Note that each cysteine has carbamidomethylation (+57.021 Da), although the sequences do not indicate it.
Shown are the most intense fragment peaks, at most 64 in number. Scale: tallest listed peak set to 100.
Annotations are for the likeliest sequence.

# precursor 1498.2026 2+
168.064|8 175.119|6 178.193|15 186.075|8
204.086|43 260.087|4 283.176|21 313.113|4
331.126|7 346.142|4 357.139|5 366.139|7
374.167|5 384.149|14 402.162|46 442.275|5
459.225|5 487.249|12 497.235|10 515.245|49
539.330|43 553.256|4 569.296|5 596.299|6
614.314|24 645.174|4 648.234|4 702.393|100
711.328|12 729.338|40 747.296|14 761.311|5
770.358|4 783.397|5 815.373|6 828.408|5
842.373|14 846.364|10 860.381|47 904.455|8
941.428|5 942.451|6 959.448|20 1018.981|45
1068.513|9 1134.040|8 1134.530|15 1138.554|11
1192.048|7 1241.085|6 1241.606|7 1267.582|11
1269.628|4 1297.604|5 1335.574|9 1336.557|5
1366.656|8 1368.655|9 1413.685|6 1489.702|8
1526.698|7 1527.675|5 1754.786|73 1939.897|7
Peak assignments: y1 +R 175.12 | y4 +PLG 442.28 | y5 +P 539.33 | y6 +Y 702.39 | y8 +SD 904.46 | y10 +SF 1138.55 | y11 +E 1267.58 | y12 +V 1366.66 | y13 +C 1526.70 | y15 +PM 1754.79 | y17 +GK 1939.90 | y18 2+ +P 1018.98 | y19 2+ +V 1068.51 | y20 2+ +M 1134.04 | y22 2+ +VD 1241.09 | y25 2+ +AAI 1368.66 | b3 +SGD 260.09 | b4 +A 331.13 | b5 +A 402.16 | b6 +I 515.25 | b7 +V 614.31 | b8 +D 729.34 | b9 +M 860.38 | b10 +V 959.45 | b13 +PGK 1241.61 | b16 2+ +PMC 815.37 | b4-H2O 313.11 | b5-H2O 384.15 | b6-H2O 497.24 | b7-H2O 596.30 | b8-H2O 711.33 | b9-H2O 842.37 | b10-H2O 941.43 | a5 374.17 | a6 487.25 | precursor-NH3 2+ 1489.70 | int PGK 283.18 | int VDM 346.14 | int IVDM 459.23
Best candidate: SGDAAIVDMVPGKPMCVESFSDYPPLGR
Posterior probability: 99%
Modifications: only the fixed ones; Matched intensity: 78%; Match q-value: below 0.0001; Measured neutral mass: 2994.391 Da

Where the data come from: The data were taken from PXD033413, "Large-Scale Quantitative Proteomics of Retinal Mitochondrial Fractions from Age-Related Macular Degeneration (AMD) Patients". The sample originates from Homo sapiens. Conditions of this sample: material: retinal pigment epithelium, organelle-enriched fraction; clinical group: early AMD (Minnesota Grading System stage 2). The digestion used trypsin. Spectra from Orbitrap Fusion Lumos.